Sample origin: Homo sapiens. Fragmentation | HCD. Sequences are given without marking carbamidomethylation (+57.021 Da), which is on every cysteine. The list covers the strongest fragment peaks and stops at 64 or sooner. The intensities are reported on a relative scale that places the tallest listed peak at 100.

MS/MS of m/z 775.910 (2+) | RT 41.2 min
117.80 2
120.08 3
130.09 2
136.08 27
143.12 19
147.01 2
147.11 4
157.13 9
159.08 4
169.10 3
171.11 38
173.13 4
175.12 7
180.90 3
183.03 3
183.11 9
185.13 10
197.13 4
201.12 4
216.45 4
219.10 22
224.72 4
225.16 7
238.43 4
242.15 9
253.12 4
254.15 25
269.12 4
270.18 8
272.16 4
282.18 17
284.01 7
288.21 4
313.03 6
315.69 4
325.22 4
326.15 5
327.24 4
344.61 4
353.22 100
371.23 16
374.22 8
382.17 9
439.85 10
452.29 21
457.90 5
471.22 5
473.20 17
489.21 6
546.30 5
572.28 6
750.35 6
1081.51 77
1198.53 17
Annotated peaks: 175.12 (y1) | 572.28 (y5-NH3)
Sequences that fit:
  [+42.0106]-NRRVAHWMSVPR | 60%